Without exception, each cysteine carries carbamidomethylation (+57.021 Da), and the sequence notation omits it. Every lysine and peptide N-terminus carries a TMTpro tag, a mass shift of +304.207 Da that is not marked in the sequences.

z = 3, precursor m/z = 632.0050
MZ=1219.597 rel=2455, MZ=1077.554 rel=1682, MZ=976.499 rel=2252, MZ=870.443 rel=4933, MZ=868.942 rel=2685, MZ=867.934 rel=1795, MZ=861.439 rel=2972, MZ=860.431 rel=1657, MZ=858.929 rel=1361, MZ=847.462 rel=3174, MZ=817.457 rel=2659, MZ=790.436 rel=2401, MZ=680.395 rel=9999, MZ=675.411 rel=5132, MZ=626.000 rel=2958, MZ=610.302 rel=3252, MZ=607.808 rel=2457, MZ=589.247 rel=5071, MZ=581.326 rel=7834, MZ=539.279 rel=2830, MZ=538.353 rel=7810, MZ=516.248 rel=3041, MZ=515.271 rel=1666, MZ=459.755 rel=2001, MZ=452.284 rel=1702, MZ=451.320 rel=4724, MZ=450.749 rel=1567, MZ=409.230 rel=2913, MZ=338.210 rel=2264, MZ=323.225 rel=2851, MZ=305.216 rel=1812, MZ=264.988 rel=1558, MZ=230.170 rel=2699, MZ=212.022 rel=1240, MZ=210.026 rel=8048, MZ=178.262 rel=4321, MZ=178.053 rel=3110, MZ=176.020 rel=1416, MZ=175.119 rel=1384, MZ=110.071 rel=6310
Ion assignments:
680.395 b3
581.326 b2
538.353 y2
110.071 Imm-H
675.411 y3
451.320 y1
610.302 b8 2+
847.462 y5
626.000 p-H2O 3+
409.230 b4 2+
539.279 y7 2+
817.457 b4
607.808 y8 2+
1219.597 b8
790.436 y4
338.210 y3 2+
976.499 y6
459.755 b5 2+
305.216 tag ion
452.284 b1
1077.554 y7
515.271 b6-H2O 2+
450.749 b5-H2O 2+
Candidates:
* FEVHTEGDHSK - 99%
Calculated mass: 1892.9878 Da | Error: +2.8 ppm | Cleavages seen: 10 of 10 | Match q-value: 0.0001 | Source protein: Myomesin 2 (Myom2, Q14BI5) | Neutral mass: 1892.993 Da | Stretches of unproven order: none

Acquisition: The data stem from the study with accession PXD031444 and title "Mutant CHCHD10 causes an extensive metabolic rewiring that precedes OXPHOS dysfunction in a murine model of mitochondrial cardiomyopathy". Sample: Mus musculus. Sample details: material: heart. Proteins were subjected to digestion with trypsin. Spectra were acquired by HCD fragmentation; the instrument was Orbitrap Fusion Lumos.